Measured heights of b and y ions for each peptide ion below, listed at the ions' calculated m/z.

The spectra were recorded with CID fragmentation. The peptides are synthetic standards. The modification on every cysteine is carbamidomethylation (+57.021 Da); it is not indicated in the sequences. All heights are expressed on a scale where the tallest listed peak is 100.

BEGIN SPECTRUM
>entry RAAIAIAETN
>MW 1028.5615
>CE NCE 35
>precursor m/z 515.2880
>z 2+
# mass/charge, RelativeIntensity, Annotation
596.388, 100, b6
796.468, 72, b8
449.261, 69, b9²⁺
434.188, 57, y4
897.515, 50, b9
667.425, 41, b7
234.108, 32, y2
483.304, 20, b5
363.151, 16, y3
398.737, 16, b8²⁺
412.267, 15, b4
547.272, 11, y5
618.309, 11, y6
334.216, 5, b7²⁺
873.468, 4, y9
299.183, 3, b3
731.393, 3, y7
228.146, 1, b2
802.430, 1, y8
END SPECTRUM

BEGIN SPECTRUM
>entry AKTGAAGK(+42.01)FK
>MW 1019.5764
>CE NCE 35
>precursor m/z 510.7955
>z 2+
# mass/charge, RelativeIntensity, Annotation
821.452, 100, y8
720.404, 41, y7
200.139, 29, b2
592.345, 14, y5
521.308, 11, y4
475.277, 10, y9²⁺
301.187, 8, b3
874.478, 7, b9
429.246, 6, b5
500.283, 6, b6
663.382, 6, y6
727.410, 4, b8
294.181, 3, y2
358.208, 3, b4
411.229, 3, y8²⁺
437.743, 3, b9²⁺
464.287, 2, y3
557.304, 1, b7
END SPECTRUM

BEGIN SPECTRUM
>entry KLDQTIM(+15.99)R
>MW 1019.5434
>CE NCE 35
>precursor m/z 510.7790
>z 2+
# mass/charge, RelativeIntensity, Annotation
779.372, 100, y6
892.456, 77, y7
664.345, 72, y5
357.213, 52, b3
536.286, 23, y4
446.731, 17, y7²⁺
242.186, 15, b2
435.238, 11, y3
322.154, 9, y2
699.404, 9, b6
175.119, 8, y1
423.723, 6, b7²⁺
846.439, 6, b7
485.272, 5, b4
243.140, 3, b4²⁺
586.320, 3, b5
390.189, 2, y6²⁺
END SPECTRUM

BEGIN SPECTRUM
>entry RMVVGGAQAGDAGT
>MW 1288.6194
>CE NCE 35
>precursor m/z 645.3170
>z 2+
# mass/charge, RelativeIntensity, Annotation
557.277, 100, b12²⁺
585.788, 58, b13²⁺
799.424, 41, b8
521.759, 39, b11²⁺
870.461, 37, b9
486.286, 36, b4
804.348, 30, y10
1042.510, 27, b11
903.417, 24, y11
671.366, 22, b7
387.217, 21, b3
543.307, 20, b5
491.210, 16, y6
619.268, 16, y7
1113.547, 13, b12
927.483, 10, b10
420.173, 7, y5
600.329, 6, b6
435.734, 5, b9²⁺
747.327, 4, y9
288.149, 3, b2
464.245, 3, b10²⁺
690.305, 3, y8
248.124, 2, y3
400.216, 2, b8²⁺
1002.485, 2, y12
1170.568, 2, b13
336.187, 1, b7²⁺
363.151, 1, y4
END SPECTRUM

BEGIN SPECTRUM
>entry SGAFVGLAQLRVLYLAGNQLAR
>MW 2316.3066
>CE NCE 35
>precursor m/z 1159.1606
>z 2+
# mass/charge, RelativeIntensity, Annotation
1118.632, 100, y10
1217.700, 86, y11
1005.548, 75, y9
842.484, 53, y8
1312.774, 53, b13
1588.921, 53, b15
1659.958, 46, b16
729.400, 44, y7
1100.621, 42, b11
658.363, 36, y6
843.494, 36, y15²⁺
1475.837, 36, b14
900.036, 32, y16²⁺
928.547, 32, y17²⁺
978.081, 31, y18²⁺
1199.690, 25, b12
1115.645, 24, y21²⁺
1831.022, 19, b18
1051.615, 17, y19²⁺
1716.979, 15, b17
807.976, 14, y14²⁺
703.377, 12, b8
743.946, 12, y13²⁺
1036.586, 12, b20²⁺
944.520, 10, b10
980.044, 10, b19²⁺
601.342, 8, y5
687.404, 8, y12²⁺
1087.134, 8, y20²⁺
363.166, 7, b4
738.422, 7, b14²⁺
831.436, 7, b9
1959.081, 7, b19
462.235, 5, b5
487.299, 5, y4
632.340, 5, b7
1373.801, 5, y12
1486.885, 5, y13
1614.944, 5, y14
359.240, 3, y3
519.256, 3, b6
609.354, 3, y11²⁺
656.890, 3, b13²⁺
794.964, 3, b15²⁺
830.483, 3, b16²⁺
858.993, 3, b17²⁺
916.015, 3, b18²⁺
1685.981, 3, y15
1799.065, 2, y16
END SPECTRUM

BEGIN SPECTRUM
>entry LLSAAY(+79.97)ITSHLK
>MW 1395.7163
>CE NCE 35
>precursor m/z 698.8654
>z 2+
# mass/charge, RelativeIntensity, Annotation
585.336, 100, y5
941.449, 31, y7
1170.555, 30, y10
471.228, 25, y7²⁺
1012.486, 25, y8
1250.618, 16, b11
642.323, 15, y11²⁺
484.288, 13, y4
542.265, 11, y9²⁺
1083.523, 10, y9
1137.534, 9, b10
506.747, 8, y8²⁺
260.197, 6, y2
227.175, 4, b2
812.395, 4, b7
314.207, 3, b3
349.713, 3, y6²⁺
397.256, 3, y3
456.282, 3, b5
569.271, 3, b10²⁺
913.443, 3, b8
385.245, 1, b4
625.813, 1, b11²⁺
END SPECTRUM

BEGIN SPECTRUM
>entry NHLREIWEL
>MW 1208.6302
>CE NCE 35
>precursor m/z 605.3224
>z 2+
# mass/charge, RelativeIntensity, Annotation
539.775, 100, b8²⁺
548.301, 25, y8²⁺
475.254, 24, b7²⁺
763.421, 22, b6
949.500, 17, b7
447.224, 12, y3
958.536, 8, y7
382.214, 5, b6²⁺
845.452, 5, y6
1078.543, 5, b8
252.109, 4, b2
560.308, 4, y4
650.337, 4, b5
365.193, 3, b3
261.145, 2, y2
521.294, 2, b4
423.229, 1, y6²⁺
END SPECTRUM

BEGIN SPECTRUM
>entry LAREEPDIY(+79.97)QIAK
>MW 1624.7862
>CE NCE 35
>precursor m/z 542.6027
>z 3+
# mass/charge, RelativeIntensity, Annotation
514.247, 100, y8²⁺
702.322, 79, y5
599.315, 53, b5
408.207, 48, y6²⁺
406.201, 43, b7²⁺
811.394, 42, b7
462.743, 37, b8²⁺
815.406, 25, y6
740.348, 19, b12²⁺
704.829, 17, b11²⁺
721.340, 15, y11²⁺
648.287, 14, b10²⁺
756.858, 13, y12²⁺
459.293, 12, y4
348.687, 11, b6²⁺
584.258, 8, b9²⁺
930.433, 8, y7
696.367, 7, b6
218.150, 6, y2
331.234, 6, y3
341.230, 4, b3
470.272, 4, b4
924.479, 4, b8
300.161, 3, b5²⁺
1027.486, 3, y8
185.128, 2, b2
465.720, 2, y7²⁺
235.640, 1, b4²⁺
351.665, 1, y5²⁺
END SPECTRUM

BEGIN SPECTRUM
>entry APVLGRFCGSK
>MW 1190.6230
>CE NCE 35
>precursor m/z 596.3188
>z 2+
# mass/charge, RelativeIntensity, Annotation
560.800, 100, y10²⁺
811.388, 51, y7
924.472, 39, y8
512.274, 23, y9²⁺
1023.540, 23, y9
1045.525, 17, b10
462.740, 16, y8²⁺
901.471, 12, b8
268.166, 10, b3
958.493, 8, b9
451.197, 7, y4
741.441, 7, b7
291.166, 6, y3
381.250, 6, b4
754.366, 5, y6
523.266, 4, b10²⁺
169.097, 2, b2
234.145, 2, y2
406.198, 2, y7²⁺
438.271, 2, b5
479.750, 2, b9²⁺
END SPECTRUM

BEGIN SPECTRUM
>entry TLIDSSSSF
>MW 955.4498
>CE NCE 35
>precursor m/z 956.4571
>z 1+
# mass/charge, RelativeIntensity, Annotation
742.325, 100, y7
629.241, 96, y6
791.378, 61, b8
617.314, 48, b6
704.346, 30, b7
514.214, 22, y5
530.282, 20, b5
443.250, 13, b4
340.150, 6, y3
328.223, 3, b3
427.182, 2, y4
855.409, 1, y8
END SPECTRUM

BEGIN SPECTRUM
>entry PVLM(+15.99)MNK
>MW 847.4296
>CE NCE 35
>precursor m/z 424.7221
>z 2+
# mass/charge, RelativeIntensity, Annotation
652.316, 100, y5
197.128, 29, b2
588.288, 19, b5
751.384, 15, y6
539.232, 14, y4
310.213, 13, b3
392.196, 12, y3
261.156, 11, y2
457.248, 10, b4
147.113, 6, y1
702.331, 6, b6
376.196, 3, y6²⁺
326.661, 2, y5²⁺
END SPECTRUM

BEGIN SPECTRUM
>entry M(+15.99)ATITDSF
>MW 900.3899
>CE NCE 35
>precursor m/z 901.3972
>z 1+
# mass/charge, RelativeIntensity, Annotation
649.286, 100, b6
736.318, 88, b7
683.325, 30, y6
433.212, 28, b4
534.259, 26, b5
582.277, 24, y5
469.193, 8, y4
754.362, 8, y7
320.127, 7, b3
368.145, 2, y3
END SPECTRUM

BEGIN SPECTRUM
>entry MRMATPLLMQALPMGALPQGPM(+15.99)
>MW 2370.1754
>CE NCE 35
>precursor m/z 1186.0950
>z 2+
# mass/charge, RelativeIntensity, Annotation
1357.715, 100, b12
1014.475, 90, y10
545.239, 53, y5
1826.951, 46, b17
1244.631, 14, b11
1045.536, 13, b9
914.495, 12, b8
1127.559, 11, y11
658.323, 8, y6
1713.867, 8, b16
1585.808, 6, b14
1780.916, 6, y17
591.274, 5, b5
1457.695, 5, y14
801.411, 4, b7
1173.594, 4, b10
1326.654, 4, y13
786.381, 3, y8
1026.535, 3, b19²⁺
1055.046, 3, b20²⁺
1454.768, 2, b13
1570.779, 2, y15
1642.830, 2, b15
1103.572, 1, b21²⁺
1881.964, 1, y18
END SPECTRUM

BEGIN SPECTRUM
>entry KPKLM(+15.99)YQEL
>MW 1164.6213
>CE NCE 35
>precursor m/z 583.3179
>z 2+
# mass/charge, RelativeIntensity, Annotation
517.771, 100, b8²⁺
552.266, 56, y4
905.491, 36, b7
226.155, 26, b2
940.481, 24, y7
1037.534, 18, y8
453.249, 16, b7²⁺
777.433, 13, b6
614.369, 11, b5
467.334, 10, b4
261.145, 9, y2
519.270, 7, y8²⁺
354.250, 6, b3
389.203, 6, y3
470.744, 6, y7²⁺
699.302, 4, y5
812.386, 3, y6
307.688, 2, b5²⁺
1034.534, 2, b8
END SPECTRUM